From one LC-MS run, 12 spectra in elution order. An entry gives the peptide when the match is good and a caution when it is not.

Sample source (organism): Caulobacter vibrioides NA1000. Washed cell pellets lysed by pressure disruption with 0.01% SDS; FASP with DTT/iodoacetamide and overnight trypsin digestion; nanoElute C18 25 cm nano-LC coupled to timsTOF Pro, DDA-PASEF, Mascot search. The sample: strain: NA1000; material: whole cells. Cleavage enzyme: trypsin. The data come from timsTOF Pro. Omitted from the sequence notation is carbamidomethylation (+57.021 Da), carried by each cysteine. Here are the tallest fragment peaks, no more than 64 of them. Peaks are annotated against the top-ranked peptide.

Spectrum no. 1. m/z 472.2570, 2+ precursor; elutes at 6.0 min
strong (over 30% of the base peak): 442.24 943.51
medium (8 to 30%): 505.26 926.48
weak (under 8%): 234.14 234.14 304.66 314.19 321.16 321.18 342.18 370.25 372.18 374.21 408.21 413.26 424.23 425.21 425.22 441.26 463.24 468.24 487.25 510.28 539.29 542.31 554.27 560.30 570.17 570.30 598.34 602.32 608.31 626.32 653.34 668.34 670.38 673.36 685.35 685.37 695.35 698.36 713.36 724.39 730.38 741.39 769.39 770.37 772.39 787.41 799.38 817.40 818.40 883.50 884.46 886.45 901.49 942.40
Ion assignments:
374.21  y3 +QAR
602.32  y5 +VE
673.36  y6 +A
730.38  y7 +G
787.41  y8 +G
342.18  b4
441.26  b5 +V
570.30  b6 +E
698.36  b7 +Q
769.39  b8 +A
713.36  y7-NH3
770.37  y8-NH3
424.23  b5-NH3
314.19  a4
413.26  a5
741.39  a8
463.24  precursor-H2O²⁺
943.51  precursor
Candidate sequences:
1. RGGAVEQAR, 0.90
Modifications: none; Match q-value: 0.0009

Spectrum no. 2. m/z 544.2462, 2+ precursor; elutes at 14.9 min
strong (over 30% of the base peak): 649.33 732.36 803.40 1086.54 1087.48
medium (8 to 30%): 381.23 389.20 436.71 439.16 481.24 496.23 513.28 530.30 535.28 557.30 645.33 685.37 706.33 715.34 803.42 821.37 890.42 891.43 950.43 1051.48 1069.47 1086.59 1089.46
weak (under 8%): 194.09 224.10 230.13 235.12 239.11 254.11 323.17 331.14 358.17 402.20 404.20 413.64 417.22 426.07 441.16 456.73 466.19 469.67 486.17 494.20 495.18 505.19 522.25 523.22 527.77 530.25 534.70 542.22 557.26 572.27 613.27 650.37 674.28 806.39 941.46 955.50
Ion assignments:
649.33  y5
821.37  y7 +GD
950.43  y8 +E
439.16  b4
239.11  a2
1087.48  precursor
Candidate sequences:
1. HEGDPYVDR, 0.90
Modifications: none; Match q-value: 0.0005

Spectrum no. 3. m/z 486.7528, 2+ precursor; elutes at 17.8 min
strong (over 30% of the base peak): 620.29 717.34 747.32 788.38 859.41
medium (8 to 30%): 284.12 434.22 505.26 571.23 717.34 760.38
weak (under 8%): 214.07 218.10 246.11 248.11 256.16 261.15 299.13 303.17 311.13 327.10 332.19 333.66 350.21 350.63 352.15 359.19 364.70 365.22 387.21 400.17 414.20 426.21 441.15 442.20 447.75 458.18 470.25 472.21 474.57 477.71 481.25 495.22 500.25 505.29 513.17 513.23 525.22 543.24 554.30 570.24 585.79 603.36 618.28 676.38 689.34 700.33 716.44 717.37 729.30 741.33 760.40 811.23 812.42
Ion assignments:
434.22  y4
505.26  y5 +A
620.29  y6 +D
717.34  y7 +P
788.38  y8 +A
859.41  y9 +A
256.16  b3 +LAA
284.12  internal APD
571.23  internal PDASAE
Candidate sequences:
1. LAAPDASAEK, 0.99
Modifications: none; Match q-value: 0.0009

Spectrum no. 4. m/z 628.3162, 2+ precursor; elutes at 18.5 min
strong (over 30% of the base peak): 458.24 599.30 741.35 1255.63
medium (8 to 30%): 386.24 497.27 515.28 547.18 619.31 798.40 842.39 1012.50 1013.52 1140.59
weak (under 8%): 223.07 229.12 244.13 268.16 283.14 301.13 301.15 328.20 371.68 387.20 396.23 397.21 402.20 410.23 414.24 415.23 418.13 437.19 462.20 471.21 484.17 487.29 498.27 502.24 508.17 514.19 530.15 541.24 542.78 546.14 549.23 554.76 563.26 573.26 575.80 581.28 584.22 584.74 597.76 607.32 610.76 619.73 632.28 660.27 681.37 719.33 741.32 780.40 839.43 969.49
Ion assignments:
458.24  y4
573.26  y5 +D
741.35  y7 +PA
842.39  y8 +T
1012.50  y10 +GI
1140.59  y11 +K
244.13  b2 +DK
301.15  b3 +G
414.24  b4 +I
515.28  b5 +T
798.40  b8 +PAD
283.14  b3-H2O
396.23  b4-H2O
397.21  b4-NH3
497.27  b5-H2O
780.40  b8-H2O
386.24  a4
487.29  a5
619.31  precursor-H2O²⁺
1255.63  precursor
Candidate sequences:
1. DKGITPADPADR, 0.99
Modifications: none; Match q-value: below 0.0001

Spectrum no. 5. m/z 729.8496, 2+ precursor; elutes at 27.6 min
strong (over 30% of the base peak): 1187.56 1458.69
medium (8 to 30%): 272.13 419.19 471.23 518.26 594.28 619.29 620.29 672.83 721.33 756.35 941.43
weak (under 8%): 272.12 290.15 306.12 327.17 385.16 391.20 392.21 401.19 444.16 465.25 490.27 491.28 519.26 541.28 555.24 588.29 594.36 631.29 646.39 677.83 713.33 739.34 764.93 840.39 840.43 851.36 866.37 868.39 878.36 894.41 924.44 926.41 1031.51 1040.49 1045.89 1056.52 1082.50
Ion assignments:
619.29  y5
756.35  y6 +H
941.43  y8 +GQ
471.23  y8²⁺
1040.49  y9 +V
1187.56  y10 +F
594.28  y10²⁺
272.12  b3 +DGV
419.19  b4 +F
518.26  b5 +V
840.39  b8 +GQH
272.13  y2-NH3
401.19  b4-H2O
391.20  a4
490.27  a5
721.33  precursor-NH3²⁺
Candidate sequences:
1. DGVFVGQHGSWNR, 0.90
Modifications: none; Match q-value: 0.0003

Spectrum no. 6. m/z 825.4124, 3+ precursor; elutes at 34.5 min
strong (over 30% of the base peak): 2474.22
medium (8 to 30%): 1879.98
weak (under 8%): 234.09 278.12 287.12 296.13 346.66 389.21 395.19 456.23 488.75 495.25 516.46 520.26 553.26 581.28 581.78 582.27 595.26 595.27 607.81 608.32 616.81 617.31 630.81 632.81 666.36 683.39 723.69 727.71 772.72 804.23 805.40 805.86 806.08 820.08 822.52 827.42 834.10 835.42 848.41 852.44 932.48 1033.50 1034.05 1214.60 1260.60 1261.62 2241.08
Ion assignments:
852.44  y8
495.25  y9²⁺ +H
1214.60  y11 +PQ
607.81  y11²⁺
835.42  y16²⁺
1879.98  y18 +PI
772.72  y22³⁺
296.13  b3 +GTH
595.26  b6 +NGQ
346.66  b7²⁺ +P
805.40  b8 +I
1033.50  b10 +PM
581.28  b12²⁺ +AG
1260.60  b13 +V
630.81  b13²⁺
2241.08  b22
278.12  b3-H2O
2474.22  precursor
456.23  internal PMAGV
608.32  y11²⁺ iso1
Candidate sequences:
1. GTHNGQPIPMAGVPQHAAEAYLSK, 0.90
Modifications: none; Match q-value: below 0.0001

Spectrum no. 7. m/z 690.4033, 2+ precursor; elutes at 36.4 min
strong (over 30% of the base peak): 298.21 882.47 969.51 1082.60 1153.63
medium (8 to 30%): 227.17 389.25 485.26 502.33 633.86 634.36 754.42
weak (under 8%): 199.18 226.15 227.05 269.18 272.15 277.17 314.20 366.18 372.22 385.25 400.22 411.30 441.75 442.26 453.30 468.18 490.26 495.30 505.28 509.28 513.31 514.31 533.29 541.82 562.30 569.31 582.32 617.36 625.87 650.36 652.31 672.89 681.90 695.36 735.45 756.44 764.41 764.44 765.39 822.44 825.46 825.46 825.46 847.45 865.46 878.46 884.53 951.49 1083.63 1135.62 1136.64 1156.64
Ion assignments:
389.25  y3 +LTR
502.33  y4 +L
617.36  y5 +D
754.42  y6 +H
825.46  y7 +A
882.47  y8 +G
441.75  y8²⁺
969.51  y9 +S
485.26  y9²⁺
1082.60  y10 +L
1153.63  y11 +A
633.86  y12²⁺ +I
227.17  b2 +LI
298.21  b3 +A
411.30  b4 +L
878.46  b9
372.22  y3-NH3
865.46  y8-NH3
951.49  y9-H2O
533.29  y10-NH3²⁺
1135.62  y11-H2O
199.18  a2
681.90  precursor-NH3²⁺
366.18  internal HDL
385.25  internal IALS
634.36  y12²⁺ iso1
Candidate sequences:
1. LIALSGAHDLLTR, 0.99
Modifications: none; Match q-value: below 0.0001

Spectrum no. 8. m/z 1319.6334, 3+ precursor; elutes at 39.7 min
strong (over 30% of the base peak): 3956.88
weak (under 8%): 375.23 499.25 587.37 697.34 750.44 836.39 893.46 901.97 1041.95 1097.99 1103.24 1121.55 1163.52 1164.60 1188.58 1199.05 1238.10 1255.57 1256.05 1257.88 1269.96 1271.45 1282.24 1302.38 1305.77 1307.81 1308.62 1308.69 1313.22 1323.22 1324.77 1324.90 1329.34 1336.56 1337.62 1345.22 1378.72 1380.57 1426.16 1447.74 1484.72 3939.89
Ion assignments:
375.23  y3 +DIK
587.37  y5 +LV
750.44  y6 +Y
1164.60  y10
1447.74  y13 +PVS
901.97  y17²⁺
1484.72  y27²⁺
1255.57  b24²⁺
893.46  y17-NH3²⁺
3956.88  precursor
Candidate sequences:
1. TNVVDSATNSHNYDVVYSSTGIANPVSGNNEYLVDIK, 0.60

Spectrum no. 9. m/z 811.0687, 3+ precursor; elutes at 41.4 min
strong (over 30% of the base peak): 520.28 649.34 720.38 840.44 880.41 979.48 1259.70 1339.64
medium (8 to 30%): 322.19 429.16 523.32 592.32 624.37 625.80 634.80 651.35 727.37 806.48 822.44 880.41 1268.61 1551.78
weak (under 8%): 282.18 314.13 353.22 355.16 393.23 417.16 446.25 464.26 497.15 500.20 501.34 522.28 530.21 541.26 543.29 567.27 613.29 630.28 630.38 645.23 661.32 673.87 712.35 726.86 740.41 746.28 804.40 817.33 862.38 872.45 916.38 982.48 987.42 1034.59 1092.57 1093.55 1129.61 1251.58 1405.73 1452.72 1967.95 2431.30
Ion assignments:
322.19  y2 +FR
393.23  y3 +A
464.26  y4 +A
592.32  y6 +AG
649.34  y7 +G
720.38  y8 +A
880.41  y9 +C
979.48  y10 +V
1092.57  y11 +L
282.18  b3 +APL
353.22  b4 +A
523.32  b6 +GL
624.37  b7 +T
840.44  b9 +DT
1268.61  b13
1339.64  b14 +A
1452.72  b15 +L
1551.78  b16 +V
1967.95  b21
446.25  y4-H2O
822.44  b9-H2O
314.13  internal DTP
429.16  internal PTDD
500.20  internal PTDDA
Candidate sequences:
1. APLAGLTDTPTDDALVCAGAGAAFR, 0.99
Modifications: only the fixed ones; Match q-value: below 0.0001

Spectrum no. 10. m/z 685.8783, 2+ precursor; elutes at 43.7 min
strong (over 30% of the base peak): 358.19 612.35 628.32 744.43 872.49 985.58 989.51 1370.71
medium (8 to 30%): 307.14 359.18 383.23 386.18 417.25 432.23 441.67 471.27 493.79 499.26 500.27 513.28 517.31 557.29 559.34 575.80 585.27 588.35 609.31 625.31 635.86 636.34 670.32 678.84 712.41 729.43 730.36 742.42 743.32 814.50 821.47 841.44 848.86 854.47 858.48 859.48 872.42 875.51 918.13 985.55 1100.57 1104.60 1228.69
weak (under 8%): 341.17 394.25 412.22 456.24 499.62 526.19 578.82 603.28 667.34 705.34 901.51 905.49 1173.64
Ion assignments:
517.31  y5
588.35  y6 +A
744.43  y8 +GV
872.49  y9 +Q
985.58  y10 +L
1228.69  y12 +GW
386.18  b4
499.26  b5 +L
854.47  b9
609.31  b6-H2O
358.19  a4
471.27  a5
Candidate sequences:
1. AAGWLQGVASALAR, 0.90
Modifications: none; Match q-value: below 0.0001

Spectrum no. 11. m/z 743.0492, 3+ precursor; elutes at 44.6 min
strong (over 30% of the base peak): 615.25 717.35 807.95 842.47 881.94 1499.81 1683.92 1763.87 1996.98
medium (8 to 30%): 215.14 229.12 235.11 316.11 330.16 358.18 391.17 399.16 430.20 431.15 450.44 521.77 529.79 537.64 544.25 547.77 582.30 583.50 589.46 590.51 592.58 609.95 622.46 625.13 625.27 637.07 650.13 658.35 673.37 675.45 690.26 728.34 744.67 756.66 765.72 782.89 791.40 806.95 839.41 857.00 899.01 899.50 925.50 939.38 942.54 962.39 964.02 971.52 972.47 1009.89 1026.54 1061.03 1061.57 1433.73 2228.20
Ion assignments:
658.35  y6
942.54  y9 +VGK
1499.81  y14
806.95  y15²⁺ +L
1683.92  y16 +A
842.47  y16²⁺
899.01  y17²⁺ +L
431.15  b4
615.25  b6 +LA
728.34  b7 +L
430.20  y4-H2O
925.50  y9-NH3
316.11  internal ADE
330.16  internal LES
899.50  y17²⁺ iso1
Candidate sequences:
1. DADELALLESLDVGKPISDAR, 0.90
Modifications: none; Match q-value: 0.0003

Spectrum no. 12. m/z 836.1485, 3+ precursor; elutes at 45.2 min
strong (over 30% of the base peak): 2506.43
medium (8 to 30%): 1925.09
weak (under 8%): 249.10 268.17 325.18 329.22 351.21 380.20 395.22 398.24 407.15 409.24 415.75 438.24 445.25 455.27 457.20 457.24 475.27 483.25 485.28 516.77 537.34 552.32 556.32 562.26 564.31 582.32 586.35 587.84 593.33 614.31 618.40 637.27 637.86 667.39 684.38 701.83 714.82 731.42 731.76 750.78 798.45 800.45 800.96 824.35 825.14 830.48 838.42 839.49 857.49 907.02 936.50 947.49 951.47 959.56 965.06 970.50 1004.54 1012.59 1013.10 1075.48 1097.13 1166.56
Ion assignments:
830.48  y8
415.75  y8²⁺
667.39  y13²⁺
800.45  y15²⁺ +HE
1925.09  y18 +IVI
1012.59  y19²⁺ +V
798.45  y24³⁺
483.25  b6
582.32  b7 +V
564.31  b7-H2O
907.02  b19-H2O²⁺
1013.10  b21-H2O²⁺
Candidate sequences:
1. IGSGPAVIVIHEVPGLHPGVLAFAR, 0.60